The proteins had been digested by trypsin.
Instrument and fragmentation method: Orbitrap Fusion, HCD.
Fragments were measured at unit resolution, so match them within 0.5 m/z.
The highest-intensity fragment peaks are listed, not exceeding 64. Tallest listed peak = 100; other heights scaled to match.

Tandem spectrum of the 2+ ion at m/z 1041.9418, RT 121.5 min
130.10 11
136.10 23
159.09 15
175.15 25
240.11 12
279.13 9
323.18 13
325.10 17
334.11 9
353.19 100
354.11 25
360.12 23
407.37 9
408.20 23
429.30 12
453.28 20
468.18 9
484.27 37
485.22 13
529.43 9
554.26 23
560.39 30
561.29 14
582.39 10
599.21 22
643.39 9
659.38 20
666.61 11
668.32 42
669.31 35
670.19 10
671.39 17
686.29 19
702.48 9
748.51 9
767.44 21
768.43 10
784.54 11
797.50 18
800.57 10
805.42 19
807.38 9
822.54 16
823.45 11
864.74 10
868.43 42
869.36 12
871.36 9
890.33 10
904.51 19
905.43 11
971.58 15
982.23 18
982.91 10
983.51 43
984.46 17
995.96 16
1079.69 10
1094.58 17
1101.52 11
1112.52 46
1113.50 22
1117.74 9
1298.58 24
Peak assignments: [(175.15, "y1"), (453.28, "y3"), (554.26, "y4"), (797.50, "y6"), (868.43, "y7"), (983.51, "y8"), (1112.52, "y9"), (1298.58, "y10"), (800.57, "y13++"), (240.11, "b2"), (353.19, "b3"), (484.27, "b4"), (599.21, "b5"), (686.29, "b6"), (971.58, "b8"), (668.32, "b6-H2O"), (767.44, "b7-H2O"), (136.10, "immonium Y"), (159.09, "immonium W"), (354.11, "b3 13C"), (485.22, "b4 13C"), (869.36, "y7 13C"), (984.46, "y8 13C"), (1113.50, "y9 13C")]
Suggested sequence: (-17.03)-QQLMDSVWEDAQDTYDR
Conf.: very high, 99%
PTMs: cyclisation to pyroglutamate on the N-terminus; Chemical formula: C88H127N23O34S; Calculated mass: 2081.8636 Da; Precursor error: +2.6 ppm; Intensity explained: 54%; Bond coverage: 13 of 16; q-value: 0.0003; Neutral mass: 2081.869 Da; Order not shown by the fragments: Q1-Q2, Q12-D13, Y15-D16